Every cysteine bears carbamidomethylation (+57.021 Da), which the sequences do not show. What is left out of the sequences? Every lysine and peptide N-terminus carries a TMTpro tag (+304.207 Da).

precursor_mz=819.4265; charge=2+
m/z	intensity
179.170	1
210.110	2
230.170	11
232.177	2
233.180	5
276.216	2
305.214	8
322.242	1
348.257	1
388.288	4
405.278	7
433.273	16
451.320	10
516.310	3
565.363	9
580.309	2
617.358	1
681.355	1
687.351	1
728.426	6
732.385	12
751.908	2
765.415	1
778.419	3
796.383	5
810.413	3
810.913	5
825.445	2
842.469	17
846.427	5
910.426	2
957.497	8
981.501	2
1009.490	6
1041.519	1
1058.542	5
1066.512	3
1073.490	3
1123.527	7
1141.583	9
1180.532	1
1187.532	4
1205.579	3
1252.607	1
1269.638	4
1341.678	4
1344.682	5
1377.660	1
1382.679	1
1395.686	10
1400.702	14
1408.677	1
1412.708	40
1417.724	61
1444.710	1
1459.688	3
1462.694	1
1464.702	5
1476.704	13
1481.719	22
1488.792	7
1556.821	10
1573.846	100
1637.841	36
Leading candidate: QM(+15.99)TDNYNK
P(correct): 99%
Modifications: oxidation on M2
Cleavages seen: 7 of 7
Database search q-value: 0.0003
Protein: Plexin-B2-like (LOC103062773, A0A9F5ICG2)
Protein positions: 101-108
Organism: Python bivittatus
Neutral mass: 1636.838 Da
Residues whose order the peaks leave open: none
Assignments:
ion	m/z
y1+	451.320
y2+	565.363
y3+	728.426
y4+	842.469
y5+	957.497
y6+	1058.542
y7+	1205.579
b1+	433.273
b2+	580.309
b3+	681.355
b4+	796.383
b5+	910.426
b6+	1073.490
b7+	1187.532
y4-NH3+	825.445
y6-NH3+	1041.519
y7-CH4SO+	1141.583
b2-CH4SO+	516.310
b3-CH4SO+	617.358
b4-CH4SO+	732.385
b5-CH4SO+	846.427
b6-CH4SO+	1009.490
b7-CH4SO+	1123.527
a1+	405.278
precursor-NH3++	810.913
precursor+	1637.841
cleaved tag	305.214

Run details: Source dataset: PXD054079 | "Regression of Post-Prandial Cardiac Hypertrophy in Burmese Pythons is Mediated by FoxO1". The sample comes from Python bivittatus. Sample details: material: heart ventricle tissue; mixed: pooled feeding timepoints (TMT multiplex). Digest: trypsin. What were the spectra measured on? Q Exactive HF-X. Where isotope peaks gave a fragment's charge, it was converted to its singly charged m/z.